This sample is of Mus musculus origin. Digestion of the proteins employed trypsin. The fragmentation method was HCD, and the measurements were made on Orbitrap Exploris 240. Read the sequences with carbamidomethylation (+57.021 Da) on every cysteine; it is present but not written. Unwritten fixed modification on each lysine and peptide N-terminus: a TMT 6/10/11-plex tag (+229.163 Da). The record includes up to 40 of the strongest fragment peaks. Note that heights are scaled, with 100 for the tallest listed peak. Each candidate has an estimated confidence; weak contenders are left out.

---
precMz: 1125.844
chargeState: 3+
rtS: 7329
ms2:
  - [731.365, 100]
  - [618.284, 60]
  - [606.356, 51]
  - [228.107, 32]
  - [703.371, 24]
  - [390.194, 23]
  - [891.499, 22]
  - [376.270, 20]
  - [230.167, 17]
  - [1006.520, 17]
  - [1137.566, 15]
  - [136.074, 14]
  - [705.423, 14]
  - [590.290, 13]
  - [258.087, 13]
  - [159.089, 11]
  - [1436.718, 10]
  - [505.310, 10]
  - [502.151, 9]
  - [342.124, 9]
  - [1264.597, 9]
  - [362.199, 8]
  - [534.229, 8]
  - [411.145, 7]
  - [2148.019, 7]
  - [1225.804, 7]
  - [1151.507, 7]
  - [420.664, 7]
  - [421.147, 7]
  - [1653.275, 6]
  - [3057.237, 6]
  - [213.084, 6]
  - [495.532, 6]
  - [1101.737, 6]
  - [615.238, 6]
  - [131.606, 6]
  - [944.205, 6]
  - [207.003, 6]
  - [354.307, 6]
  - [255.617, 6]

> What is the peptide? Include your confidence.
CPMIPCYISSPDECLWMDWVTEK (confidence 0.99)

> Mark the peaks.
731.37 b4; 618.28 b3; 606.36 y3; 703.37 a4; 390.19 b1; 891.50 y5; 376.27 y1; 230.17 intact tag; 1006.52 y6; 1137.57 y7; 136.07 imm Y; 705.42 y4; 590.29 a3; 258.09 int PC; 159.09 imm W; 1436.72 y9; 505.31 y2; 502.15 int PDEC; 342.12 int PDE; 1264.60 b8; 362.20 a1; 534.23 int IPCY; 1151.51 b7; 421.15 int PCY; 213.08 int PD; 615.24 int PDECL

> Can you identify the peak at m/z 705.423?
Peak m/z 705.423 -> y4: the last 4 residues (VTEK), charge 1+.

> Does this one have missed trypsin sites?
Missed sites: 0.

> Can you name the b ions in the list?
b1, b3, b4, b7 and b8.